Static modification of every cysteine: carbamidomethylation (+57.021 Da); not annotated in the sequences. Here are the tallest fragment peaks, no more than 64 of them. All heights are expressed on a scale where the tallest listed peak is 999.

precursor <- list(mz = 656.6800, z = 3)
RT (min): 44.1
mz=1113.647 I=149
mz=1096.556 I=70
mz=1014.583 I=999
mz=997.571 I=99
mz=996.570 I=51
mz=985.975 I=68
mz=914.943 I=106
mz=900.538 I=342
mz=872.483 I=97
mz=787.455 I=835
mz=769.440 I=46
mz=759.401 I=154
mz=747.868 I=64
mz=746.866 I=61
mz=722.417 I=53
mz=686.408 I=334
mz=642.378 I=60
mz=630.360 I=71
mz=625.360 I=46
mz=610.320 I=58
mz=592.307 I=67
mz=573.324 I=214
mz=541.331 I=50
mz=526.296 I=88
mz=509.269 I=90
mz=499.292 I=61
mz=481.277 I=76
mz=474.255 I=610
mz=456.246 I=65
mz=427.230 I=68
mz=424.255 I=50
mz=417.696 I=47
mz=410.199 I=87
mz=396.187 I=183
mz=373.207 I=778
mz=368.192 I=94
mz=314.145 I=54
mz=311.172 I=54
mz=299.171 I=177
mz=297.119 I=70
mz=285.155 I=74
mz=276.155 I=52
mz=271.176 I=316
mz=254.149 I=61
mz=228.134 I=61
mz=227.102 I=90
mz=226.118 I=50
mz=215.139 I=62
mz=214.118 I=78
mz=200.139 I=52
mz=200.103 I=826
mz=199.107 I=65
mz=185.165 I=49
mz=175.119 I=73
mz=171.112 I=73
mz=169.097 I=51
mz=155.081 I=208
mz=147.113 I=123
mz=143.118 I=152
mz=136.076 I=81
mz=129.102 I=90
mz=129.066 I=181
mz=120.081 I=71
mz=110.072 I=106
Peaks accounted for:
147.11 → y1 +K
276.16 → y2 +E
373.21 → y3 +P
474.26 → y4 +T
573.32 → y5 +V
686.41 → y6 +L
787.46 → y7 +T
900.54 → y8 +L
1014.58 → y9 +N
1113.65 → y10 +V
129.10 → y1-H2O
456.25 → y4-H2O
769.44 → y7-H2O
996.57 → y9-H2O
129.07 → GA internal
143.12 → AV-CO internal
171.11 → AV internal
199.11 → TP internal
200.10 → GAA internal
200.14 → NL-CO internal
214.12 → VN internal
215.14 → LT internal
227.10 → PE internal
228.13 → NL internal
285.16 → AVN internal
299.17 → GAAV internal
120.08 → F immonium
136.08 → Y immonium
First choice: FGMYR(cit)GAAVNLTLVTPEK - moderate / FGMYRGAAVNLTLVTPEK picked at isotope +1 - very low
Measured neutral mass: 1967.018 Da

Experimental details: Material from Homo sapiens was analysed. The method of fragmentation was HCD.